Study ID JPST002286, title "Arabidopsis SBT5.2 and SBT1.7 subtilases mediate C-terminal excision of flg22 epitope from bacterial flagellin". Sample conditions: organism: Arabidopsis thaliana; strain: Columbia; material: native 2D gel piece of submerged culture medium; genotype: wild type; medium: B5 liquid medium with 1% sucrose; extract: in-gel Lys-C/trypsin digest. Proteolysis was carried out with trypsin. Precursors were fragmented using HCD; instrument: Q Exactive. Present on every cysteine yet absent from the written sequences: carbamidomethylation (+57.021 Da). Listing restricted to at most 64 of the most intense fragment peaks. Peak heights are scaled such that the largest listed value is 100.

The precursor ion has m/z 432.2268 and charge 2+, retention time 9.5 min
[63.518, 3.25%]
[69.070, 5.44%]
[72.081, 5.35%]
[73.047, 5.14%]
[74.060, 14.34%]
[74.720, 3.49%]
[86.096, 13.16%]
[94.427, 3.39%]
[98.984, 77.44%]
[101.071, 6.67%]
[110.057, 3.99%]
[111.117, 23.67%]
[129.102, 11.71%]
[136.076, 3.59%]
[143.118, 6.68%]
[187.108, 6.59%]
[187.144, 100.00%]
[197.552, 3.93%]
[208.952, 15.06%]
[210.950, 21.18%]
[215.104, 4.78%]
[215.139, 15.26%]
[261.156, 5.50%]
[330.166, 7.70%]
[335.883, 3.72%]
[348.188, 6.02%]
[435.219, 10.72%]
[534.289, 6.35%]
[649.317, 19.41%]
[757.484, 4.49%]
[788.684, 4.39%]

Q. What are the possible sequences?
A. TLDVSSNK
Reliability: 99%
Other possibilities: none

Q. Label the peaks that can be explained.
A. 261.156 (y2+), 348.188 (y3+), 435.219 (y4+), 534.289 (y5+), 649.317 (y6+), 215.139 (b2+), 330.166 (b3+), 129.102 (y1-H2O+), 74.060 (a1+), 187.144 (a2+), 187.108 (int. VS), 215.104 (int. DV), 72.081 (imm V), 86.096 (imm L/I)

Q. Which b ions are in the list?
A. b2 and b3.

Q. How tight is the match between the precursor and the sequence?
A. The calculated m/z equals 432.2271; accordingly, the error equals -0.7 ppm.

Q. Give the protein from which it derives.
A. Receptor protein kinase TMK1 (TMK1, P43298, Arabidopsis thaliana), residues 414 to 421 (not unique: other genes encoding it, 1).

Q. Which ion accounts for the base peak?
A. You are looking at a2+ at m/z 187.144, which corresponds to the first 2 residues (TL), charge 1+, minus CO.